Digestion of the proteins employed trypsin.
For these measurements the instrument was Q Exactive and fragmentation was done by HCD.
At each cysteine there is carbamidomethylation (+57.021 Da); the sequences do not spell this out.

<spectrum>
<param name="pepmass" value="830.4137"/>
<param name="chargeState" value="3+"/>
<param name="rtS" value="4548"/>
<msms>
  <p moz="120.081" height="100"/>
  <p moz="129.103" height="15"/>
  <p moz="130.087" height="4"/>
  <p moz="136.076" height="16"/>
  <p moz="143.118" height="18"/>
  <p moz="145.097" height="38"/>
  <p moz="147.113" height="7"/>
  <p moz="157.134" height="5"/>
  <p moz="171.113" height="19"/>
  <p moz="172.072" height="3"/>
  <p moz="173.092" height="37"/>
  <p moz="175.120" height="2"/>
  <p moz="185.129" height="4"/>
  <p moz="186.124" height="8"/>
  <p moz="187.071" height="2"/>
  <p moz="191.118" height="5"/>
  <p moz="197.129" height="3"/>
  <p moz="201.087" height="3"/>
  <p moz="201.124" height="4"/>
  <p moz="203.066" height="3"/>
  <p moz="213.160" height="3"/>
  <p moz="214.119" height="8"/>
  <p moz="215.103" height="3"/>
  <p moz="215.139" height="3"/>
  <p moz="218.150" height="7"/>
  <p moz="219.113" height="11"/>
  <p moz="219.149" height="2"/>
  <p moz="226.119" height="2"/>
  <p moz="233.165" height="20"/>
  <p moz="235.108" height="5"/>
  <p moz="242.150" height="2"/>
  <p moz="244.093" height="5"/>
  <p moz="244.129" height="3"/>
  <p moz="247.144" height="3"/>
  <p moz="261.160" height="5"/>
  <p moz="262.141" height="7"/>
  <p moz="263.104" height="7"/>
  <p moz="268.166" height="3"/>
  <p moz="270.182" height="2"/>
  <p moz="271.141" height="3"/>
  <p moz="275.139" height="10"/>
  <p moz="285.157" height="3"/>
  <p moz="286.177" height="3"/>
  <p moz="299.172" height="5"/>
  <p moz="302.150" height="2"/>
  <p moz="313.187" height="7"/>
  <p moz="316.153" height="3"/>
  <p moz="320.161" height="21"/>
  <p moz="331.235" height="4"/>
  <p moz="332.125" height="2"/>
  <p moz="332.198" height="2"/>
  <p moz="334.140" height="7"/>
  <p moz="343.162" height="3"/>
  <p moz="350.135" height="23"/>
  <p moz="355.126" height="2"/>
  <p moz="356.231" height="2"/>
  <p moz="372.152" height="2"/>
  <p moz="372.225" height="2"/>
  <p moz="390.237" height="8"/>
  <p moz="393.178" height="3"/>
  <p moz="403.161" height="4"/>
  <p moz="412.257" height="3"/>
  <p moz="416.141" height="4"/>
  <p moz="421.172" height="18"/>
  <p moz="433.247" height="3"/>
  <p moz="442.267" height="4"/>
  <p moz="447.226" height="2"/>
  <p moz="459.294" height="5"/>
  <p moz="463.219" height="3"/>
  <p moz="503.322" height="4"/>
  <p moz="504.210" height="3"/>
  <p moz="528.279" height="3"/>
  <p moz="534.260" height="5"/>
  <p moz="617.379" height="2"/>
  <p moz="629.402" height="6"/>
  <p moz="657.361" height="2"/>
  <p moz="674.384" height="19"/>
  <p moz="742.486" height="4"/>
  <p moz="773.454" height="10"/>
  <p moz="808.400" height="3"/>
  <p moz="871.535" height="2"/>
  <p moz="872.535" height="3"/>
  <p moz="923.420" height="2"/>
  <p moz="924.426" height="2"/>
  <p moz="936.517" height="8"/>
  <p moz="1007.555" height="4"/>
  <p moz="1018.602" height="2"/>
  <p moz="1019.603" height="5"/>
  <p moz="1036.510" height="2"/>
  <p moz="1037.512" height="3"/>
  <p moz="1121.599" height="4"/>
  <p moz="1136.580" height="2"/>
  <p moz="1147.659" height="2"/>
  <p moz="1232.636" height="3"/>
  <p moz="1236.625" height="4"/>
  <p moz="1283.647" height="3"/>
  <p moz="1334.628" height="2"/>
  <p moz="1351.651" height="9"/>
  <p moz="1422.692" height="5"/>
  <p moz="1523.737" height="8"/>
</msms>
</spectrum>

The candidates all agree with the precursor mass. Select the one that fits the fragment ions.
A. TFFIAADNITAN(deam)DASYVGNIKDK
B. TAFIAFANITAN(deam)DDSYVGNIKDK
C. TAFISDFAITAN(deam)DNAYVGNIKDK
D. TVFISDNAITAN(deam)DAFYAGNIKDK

The answer is C, TAFISDFAITAN(deam)DNAYVGNIKDK. Matches among the b and y ions: 7 for A, 13 for B, 16 for C and 7 for D.

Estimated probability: 99%
What each peak is: [(120.08, "imm(F)"), (129.10, "y_1-H2O"), (130.09, "y_1-NH3"), (136.08, "imm(Y)"), (145.10, "a_2"), (147.11, "y_1"), (157.13, "int AI-CO"), (172.07, "int GN"), (173.09, "b_2"), (185.13, "int AI"), (187.07, "int AN(deam)"), (191.12, "int AF-CO"), (197.13, "int IT-H2O"), (201.12, "int IS"), (203.07, "int SD"), (215.14, "int IT"), (219.11, "int AF"), (233.17, "int FI-CO"), (235.11, "int AY"), (244.13, "y_2-H2O"), (261.16, "int FI"), (262.14, "y_2"), (263.10, "int DF"), (268.17, "int AIT-H2O"), (271.14, "int VGN"), (285.16, "int GNI"), (286.18, "int AIT"), (302.15, "b_3-H2O"), (316.15, "int ISD"), (320.16, "b_3"), (332.13, "int SDF-H2O"), (332.20, "int AFI"), (334.14, "int DFA"), (350.14, "int SDF"), (356.23, "int NIK"), (372.23, "y_3-H2O"), (390.24, "y_3"), (416.14, "int AN(deam)DN"), (421.17, "int SDFA"), (433.25, "b_4"), (447.23, "int DFAI"), (463.22, "int FISD"), (503.32, "y_4"), (657.36, "y_6-NH3"), (674.38, "y_6"), (773.45, "y_7"), (936.52, "y_8"), (1007.56, "y_9"), (1121.60, "y_10"), (1236.63, "y_11"), (1334.63, "y_12-NH3"), (1351.65, "y_12"), (1422.69, "y_13"), (1523.74, "y_14")]